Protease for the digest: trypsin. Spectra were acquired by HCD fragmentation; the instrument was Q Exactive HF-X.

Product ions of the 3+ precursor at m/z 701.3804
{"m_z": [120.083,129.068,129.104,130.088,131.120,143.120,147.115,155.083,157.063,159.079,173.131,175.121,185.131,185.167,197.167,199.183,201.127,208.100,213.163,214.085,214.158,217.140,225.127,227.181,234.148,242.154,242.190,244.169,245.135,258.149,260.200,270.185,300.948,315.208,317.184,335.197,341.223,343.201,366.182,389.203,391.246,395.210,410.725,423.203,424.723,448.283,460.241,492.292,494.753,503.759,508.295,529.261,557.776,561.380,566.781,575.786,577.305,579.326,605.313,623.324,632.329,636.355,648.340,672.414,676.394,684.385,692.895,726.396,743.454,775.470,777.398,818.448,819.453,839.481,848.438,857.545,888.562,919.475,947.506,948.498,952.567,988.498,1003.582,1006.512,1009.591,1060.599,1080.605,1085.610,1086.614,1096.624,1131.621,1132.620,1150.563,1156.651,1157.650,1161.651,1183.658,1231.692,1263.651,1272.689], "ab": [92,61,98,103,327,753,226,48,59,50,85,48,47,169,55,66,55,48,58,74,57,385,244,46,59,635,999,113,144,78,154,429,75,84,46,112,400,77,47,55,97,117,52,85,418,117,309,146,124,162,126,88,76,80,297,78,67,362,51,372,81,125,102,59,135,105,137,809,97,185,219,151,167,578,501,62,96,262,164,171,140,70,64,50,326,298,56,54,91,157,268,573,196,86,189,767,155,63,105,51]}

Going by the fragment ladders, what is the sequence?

With m/z 701.3804 and charge 3+, the precursor has a neutral mass of 2101.119 Da.

y ions read from the C-terminal end; the starting point is water plus a proton (19.018):
y1 147.115: +128.097 = K
y2 260.200: +113.085 = L/I
y3 391.246: +131.046 = M
y4 492.292: +101.046 = T
y5 579.326: +87.034 = S
y6 726.396: +147.070 = F
y7 839.481: +113.085 = L/I
y8 952.567: +113.086 = L/I
y9 1009.591: +57.024 = G
y10 1096.624: +87.033 = S
y11 1183.658: +87.034 = S
Gap between the last y ion and the whole peptide (MH+): 918.47 = a gap, left open

Take a proton (1.007) as the start and read the b series from the N-terminus:
b2 201.127: +200.120 = a mass that would fit L/I + S, or T + V
b3 258.149: +57.022 = G
b4 395.210: +137.061 = H
b5 508.295: +113.085 = L/I
b6 623.324: +115.029 = D
b8 777.398: +154.074 = a mass that would fit G + P
b9 848.438: +71.040 = A
b10 919.475: +71.037 = A
b11 1006.512: +87.037 = S
b13 1150.563: +144.051 = a mass that would fit G + S
b14 1263.651: +113.088 = L/I

That gives {200.120}GHLD{154.074}AASSGLLFSTMLK; these steps do not settle the rest. Each L may be isoleucine.

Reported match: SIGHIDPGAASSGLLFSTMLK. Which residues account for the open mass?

Gap 200.120 -> SI (200.116)
Gap 154.074 -> PG (154.074)
Whole peptide: calculated 2101.088 Da, measured 2101.119.

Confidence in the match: secure, 99%
Peak annotations:
y1 147.115
y2 260.200
y3 391.246
y4 492.292
y5 579.326
y6 726.396
y7 839.481
y8 952.567
y9 1009.591
y10 1096.624
y11 1183.658
b2 201.127
b3 258.149
b4 395.210
b5 508.295
b6 623.324
b8 777.398
b8^2 389.203
b9 848.438
b9^2 424.723
b10 919.475
b10^2 460.241
b11 1006.512
b11^2 503.759
b13 1150.563
b13^2 575.786
b14 1263.651
b14^2 632.329
y1-18 129.104
y1-17 130.088
y2-18 242.190
b6-18 605.313
b11-18 988.498
b11-18^2 494.753
b13-18^2 566.781
a2 173.131
internal HID 366.182
internal GHID 423.203
immonium F 120.083
Another precursor seems to contribute: LQTGDIVDILTSK, charge 2, m/z 701.90; its peaks: y2 234.148, b2 242.154, y3 335.197, b3 343.201, y4 448.283, y6 676.394, y7 775.470, y9 1003.582, y10 1060.599, y11 1161.651